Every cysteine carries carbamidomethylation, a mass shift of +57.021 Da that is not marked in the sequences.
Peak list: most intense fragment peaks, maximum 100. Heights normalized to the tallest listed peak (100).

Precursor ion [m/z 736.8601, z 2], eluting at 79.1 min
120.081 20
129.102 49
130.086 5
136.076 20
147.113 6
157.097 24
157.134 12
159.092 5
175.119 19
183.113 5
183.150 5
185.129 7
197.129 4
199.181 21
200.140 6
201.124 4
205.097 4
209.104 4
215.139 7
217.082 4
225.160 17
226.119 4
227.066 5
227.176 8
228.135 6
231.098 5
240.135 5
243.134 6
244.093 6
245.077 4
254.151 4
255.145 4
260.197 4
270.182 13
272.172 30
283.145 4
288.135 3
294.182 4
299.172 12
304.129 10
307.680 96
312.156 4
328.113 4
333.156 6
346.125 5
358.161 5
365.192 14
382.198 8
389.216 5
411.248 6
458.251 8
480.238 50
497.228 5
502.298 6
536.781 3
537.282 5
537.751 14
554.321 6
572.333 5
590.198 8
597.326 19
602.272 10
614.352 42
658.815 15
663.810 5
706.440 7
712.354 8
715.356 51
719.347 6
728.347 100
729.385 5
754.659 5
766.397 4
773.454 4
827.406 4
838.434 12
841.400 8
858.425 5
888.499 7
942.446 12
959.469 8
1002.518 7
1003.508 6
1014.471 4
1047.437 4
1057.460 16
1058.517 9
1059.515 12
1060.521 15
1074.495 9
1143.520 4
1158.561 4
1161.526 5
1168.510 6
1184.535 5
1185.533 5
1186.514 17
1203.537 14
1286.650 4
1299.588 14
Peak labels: a1 129.102 | b1 157.097 | immonium W 159.092 | y1 175.119 | internal IE-CO 215.139 | internal DT 217.082 | internal ED-H2O 227.066 | internal TE 231.098 | internal IE 243.134 | internal ED 245.077 | y2-NH3 255.145 | b2 270.182 | y2 272.172 | internal EDT-H2O 328.113 | internal EDT 346.125 | internal IED 358.161 | y5^2 365.192 | y3-NH3 411.248 | y7^2 480.238 | y8^2 537.751 | y4-NH3 597.326 | y9^2 602.272 | y4 614.352 | y10^2 658.815 | y5-NH3 712.354 | precursor-NH3^2 728.347 | y5 729.385 | y6-NH3 841.400 | y6 858.425 | y7-NH3 942.446 | y7 959.469 | y8-NH3 1057.460 | y8 1074.495 | y9-H2O 1185.533 | y9-NH3 1186.514 | y9 1203.537 | y10-NH3 1299.588
Top candidate: [+43.0058]-LIEDTEDWRPR
Estimated confidence: near certain
Monoisotopic mass: 1471.7056 Da
Mass error: +0.1 ppm
Bond coverage: 9 of 10
Protein match: PDZ and LIM domain protein 5 (PDLIM5, Q96HC4)
Residues: 264-274
Order not shown by the fragments: W8-R9

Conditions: Species sampled: Homo sapiens. Experimental condition: clinical group: histologically normal; time: fetal; material: heart; extract: basic reversed-phase peptide fractionation; method: basic reversed-phase fractionation, LTQ Orbitrap Elite; fraction: 22. The enzyme used for digestion was trypsin. Fragmentation mode: HCD.